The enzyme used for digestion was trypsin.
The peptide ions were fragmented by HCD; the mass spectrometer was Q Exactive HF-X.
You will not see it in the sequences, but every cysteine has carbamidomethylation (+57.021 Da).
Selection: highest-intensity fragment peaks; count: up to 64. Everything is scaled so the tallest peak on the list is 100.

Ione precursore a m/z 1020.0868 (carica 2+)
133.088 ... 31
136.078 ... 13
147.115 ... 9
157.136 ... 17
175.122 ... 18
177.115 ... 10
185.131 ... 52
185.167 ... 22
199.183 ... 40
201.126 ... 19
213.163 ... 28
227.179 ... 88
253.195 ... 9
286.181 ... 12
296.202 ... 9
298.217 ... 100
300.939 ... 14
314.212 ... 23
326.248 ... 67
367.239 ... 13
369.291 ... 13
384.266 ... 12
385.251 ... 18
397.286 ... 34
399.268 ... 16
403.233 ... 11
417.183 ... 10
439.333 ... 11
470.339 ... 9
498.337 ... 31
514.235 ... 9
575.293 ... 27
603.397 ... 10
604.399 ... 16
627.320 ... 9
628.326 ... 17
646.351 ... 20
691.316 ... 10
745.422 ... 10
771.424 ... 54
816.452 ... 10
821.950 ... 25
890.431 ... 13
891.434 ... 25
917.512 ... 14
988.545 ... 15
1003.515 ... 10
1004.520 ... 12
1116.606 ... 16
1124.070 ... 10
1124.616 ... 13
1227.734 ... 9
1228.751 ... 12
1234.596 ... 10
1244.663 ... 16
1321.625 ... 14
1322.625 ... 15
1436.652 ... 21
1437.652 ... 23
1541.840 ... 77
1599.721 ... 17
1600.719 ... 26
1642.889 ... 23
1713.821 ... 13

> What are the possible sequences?
AILVTPSLQQATAVAAEVEK
Estimated confidence: firm

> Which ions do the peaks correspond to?
mz,ion
147.12,y1
157.14,a2
185.13,b2
296.20,internal LVT-H2O
298.22,b3
314.21,internal LVT
369.29,a4
397.29,b4
470.34,a5
498.34,b5
646.35,y6
745.42,y7
771.42,y15++
816.45,y8
821.95,y16++
917.51,y9
988.55,y10
1116.61,y11
1244.66,y12
1541.84,y15
1642.89,y16
Probable second peptide in the scan: LIVLYDSNDISLDGDLDR (2+), giving y1 175.12, b2 227.18, b3 326.25, y3 403.23, b4 439.33, y8 890.43, y9 1003.52